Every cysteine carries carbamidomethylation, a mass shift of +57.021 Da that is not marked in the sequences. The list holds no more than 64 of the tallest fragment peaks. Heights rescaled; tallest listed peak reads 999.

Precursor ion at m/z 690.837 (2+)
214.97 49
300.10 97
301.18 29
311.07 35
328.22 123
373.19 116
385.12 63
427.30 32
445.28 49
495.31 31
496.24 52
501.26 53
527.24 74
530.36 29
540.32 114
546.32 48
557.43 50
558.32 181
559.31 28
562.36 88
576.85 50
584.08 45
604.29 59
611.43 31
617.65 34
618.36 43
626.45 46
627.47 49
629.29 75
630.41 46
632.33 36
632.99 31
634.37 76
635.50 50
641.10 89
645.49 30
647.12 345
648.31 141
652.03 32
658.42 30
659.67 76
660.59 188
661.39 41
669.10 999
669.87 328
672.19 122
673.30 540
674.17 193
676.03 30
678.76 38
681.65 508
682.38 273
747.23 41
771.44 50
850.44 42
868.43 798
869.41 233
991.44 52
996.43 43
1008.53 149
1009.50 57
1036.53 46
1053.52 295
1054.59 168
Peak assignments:
373.19 → y3
634.37 → y6
771.44 → y7
868.43 → y8
996.43 → y9
1053.52 → y10
641.10 → y12^2
328.22 → b3
385.12 → b4
1008.53 → b10
850.44 → y8-H2O
1036.53 → y10-NH3
311.07 → b3-NH3
495.31 → b5-H2O
496.24 → b5-NH3
991.44 → b10-NH3
300.10 → a3
681.65 → prec-H2O^2
869.41 → y8 13C
1009.50 → b10 13C
1054.59 → y10 13C
Peptide candidates:
1) [Carbamyl]-GNIGQPHGGFPEK: toss-up, 60%
Measured neutral mass: 1379.659 Da

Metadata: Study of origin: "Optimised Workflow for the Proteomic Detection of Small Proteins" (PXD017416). The specimen is from Bacillus subtilis subsp. subtilis str. 168. Sample details: strain: 168 trp+; material: cells; extract: Lys-C digest; method: LTQ Orbitrap Elite, CID. Fragmented by CID. Low-resolution MS/MS; allow 0.5 m/z on fragment masses.